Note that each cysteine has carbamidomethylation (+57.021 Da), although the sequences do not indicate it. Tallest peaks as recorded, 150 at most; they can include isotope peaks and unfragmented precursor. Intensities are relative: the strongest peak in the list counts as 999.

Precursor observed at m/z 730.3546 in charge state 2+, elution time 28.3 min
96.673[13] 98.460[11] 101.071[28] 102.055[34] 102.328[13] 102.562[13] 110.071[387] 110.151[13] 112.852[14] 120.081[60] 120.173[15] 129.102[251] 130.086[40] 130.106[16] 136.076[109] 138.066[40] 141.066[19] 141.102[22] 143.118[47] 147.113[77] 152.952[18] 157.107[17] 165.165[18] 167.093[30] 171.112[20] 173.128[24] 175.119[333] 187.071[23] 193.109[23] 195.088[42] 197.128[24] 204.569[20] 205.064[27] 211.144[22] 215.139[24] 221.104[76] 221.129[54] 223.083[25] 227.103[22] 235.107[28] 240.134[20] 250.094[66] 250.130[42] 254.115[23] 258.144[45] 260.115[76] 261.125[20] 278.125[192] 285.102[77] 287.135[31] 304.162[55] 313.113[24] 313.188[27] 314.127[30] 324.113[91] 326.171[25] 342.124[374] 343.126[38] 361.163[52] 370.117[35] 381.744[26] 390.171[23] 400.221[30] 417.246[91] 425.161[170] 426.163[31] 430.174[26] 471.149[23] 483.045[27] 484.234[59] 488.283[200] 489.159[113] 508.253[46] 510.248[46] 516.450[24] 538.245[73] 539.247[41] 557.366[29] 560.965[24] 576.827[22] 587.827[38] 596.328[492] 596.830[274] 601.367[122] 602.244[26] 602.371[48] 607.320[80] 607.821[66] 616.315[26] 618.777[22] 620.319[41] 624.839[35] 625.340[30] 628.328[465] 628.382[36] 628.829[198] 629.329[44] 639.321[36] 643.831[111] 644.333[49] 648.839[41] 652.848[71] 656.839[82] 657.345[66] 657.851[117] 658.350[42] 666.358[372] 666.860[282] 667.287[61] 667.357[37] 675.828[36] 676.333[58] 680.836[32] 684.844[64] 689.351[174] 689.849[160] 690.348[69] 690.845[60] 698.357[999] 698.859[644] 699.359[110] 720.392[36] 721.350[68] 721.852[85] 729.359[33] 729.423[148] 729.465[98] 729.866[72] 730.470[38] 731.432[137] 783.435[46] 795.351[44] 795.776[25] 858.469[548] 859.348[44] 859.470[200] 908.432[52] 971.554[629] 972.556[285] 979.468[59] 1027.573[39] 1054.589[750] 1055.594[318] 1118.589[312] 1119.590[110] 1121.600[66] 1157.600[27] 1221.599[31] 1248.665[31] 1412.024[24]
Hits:
1) M(ox)GHM(ox)IEQIALER - 0.99
PTMs: oxidation on M1 and oxidation on M4; Chemical formula: C60H102N18O20S2; Monoisotopic mass: 1458.6959 Da; Intensity explained: 66%; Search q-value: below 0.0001; From protein: 4-hydroxy-tetrahydrodipicolinate reductase (dapB, A0A2D3L6X0); Residues the ladder does not order: E6-Q7
Peaks accounted for:
  175.12 y1
  304.16 y2
  417.25 y3
  488.28 y4
  601.37 y5
  858.47 y7
  971.55 y8
  1118.59 y9
  628.33 y10++
  656.84 y11++
  205.06 b2
  342.12 b3
  489.16 b4
  602.24 b5
  859.35 b7
  430.17 b7++
  157.11 y1-H2O
  287.14 y2-NH3
  400.22 y3-NH3
  1054.59 y9-CH4SO
  596.33 y10-CH4SO++
  1248.67 y11-CH4SO
  624.84 y11-CH4SO++
  141.07 b2-CH4SO
  278.13 b3-CH4SO
  324.11 b3-H2O
  425.16 b4-CH4SO
  471.15 b4-H2O
  538.25 b5-CH4SO
  667.29 b6-CH4SO
  795.35 b7-CH4SO
  908.43 b8-CH4SO
  979.47 b9-CH4SO
  1221.60 b11-CH4SO
  314.13 a3
  698.36 parent-CH4SO++
  721.35 parent-H2O++
  313.19 internal QIA
  390.17 internal M(ox)IE
  101.07 Imm-Q
  102.06 Imm-E
  110.07 Imm-H
  343.13 b3 iso1
  426.16 b4-CH4SO iso1
  539.25 b5-CH4SO iso1
  596.83 y10-CH4SO++ iso1
  602.37 y5 iso1
  625.34 y11-CH4SO++ iso1
  628.83 y10++ iso1
  629.33 y10++ iso2
  657.35 y11++ iso1
  698.86 parent-CH4SO++ iso1
  699.36 parent-CH4SO++ iso2
  721.85 parent-H2O++ iso1
  859.47 y7 iso1
  972.56 y8 iso1
  1055.59 y9-CH4SO iso1
  1119.59 y9 iso1

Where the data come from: Sample from Prevotella intermedia ATCC 25611 = DSM 20706. Sample conditions: strain: ATCC 25611; medium: brain-heart infusion and tryptic soy broth with hemin, vitamin K and cysteine; time: 24 h growth. The digesting enzyme was trypsin. Acquired on Orbitrap Fusion Lumos.